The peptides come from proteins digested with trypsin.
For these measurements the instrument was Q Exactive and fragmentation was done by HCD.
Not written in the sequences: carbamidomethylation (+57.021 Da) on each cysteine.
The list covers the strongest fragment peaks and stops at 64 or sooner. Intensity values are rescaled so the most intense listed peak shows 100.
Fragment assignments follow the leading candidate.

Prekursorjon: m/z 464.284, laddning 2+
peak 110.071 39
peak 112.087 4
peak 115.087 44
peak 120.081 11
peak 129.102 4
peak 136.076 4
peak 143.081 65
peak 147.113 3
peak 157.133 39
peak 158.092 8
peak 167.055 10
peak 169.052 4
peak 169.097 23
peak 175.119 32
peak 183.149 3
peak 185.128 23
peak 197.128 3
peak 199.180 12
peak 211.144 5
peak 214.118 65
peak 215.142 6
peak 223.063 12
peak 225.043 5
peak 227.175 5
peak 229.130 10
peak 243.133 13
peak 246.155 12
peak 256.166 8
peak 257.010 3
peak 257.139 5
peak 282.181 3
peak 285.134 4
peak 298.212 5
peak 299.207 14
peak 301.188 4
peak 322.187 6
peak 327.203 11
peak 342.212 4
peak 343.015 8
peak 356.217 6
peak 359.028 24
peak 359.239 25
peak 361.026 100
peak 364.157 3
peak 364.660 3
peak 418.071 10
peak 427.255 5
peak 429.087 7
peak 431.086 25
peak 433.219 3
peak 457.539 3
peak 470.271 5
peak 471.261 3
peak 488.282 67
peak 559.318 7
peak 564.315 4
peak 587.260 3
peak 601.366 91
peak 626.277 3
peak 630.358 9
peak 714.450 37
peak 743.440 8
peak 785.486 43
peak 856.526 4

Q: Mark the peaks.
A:
y1 +R 175.12
y2 +A 246.16
y3 +I 359.24
y4 +E 488.28
y5 +I 601.37
y5²⁺ 301.19
y6 +L 714.45
y7 +A 785.49
y8 +A 856.53
b2 +AA 143.08
b3 +A 214.12
b4 +L 327.20
y1-NH3 158.09
y2-NH3 229.13
y3-NH3 342.21
y4-H2O 470.27
a2 115.09
a4 299.21
AL-CO internal 157.13
AL internal 185.13
LI-CO internal 199.18
LI internal 227.18
IE internal 243.13
AAL internal 256.17
ALI internal 298.21
LIE internal 356.22
ALIE internal 427.26
imm R-NH3 112.09

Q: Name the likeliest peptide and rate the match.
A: AAALIEIAR (confident)

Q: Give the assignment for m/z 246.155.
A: The ion y2 gives the peak at m/z 246.155; it corresponds to the last 2 residues (AR), charge 1+.

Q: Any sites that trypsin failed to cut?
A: Zero missed sites.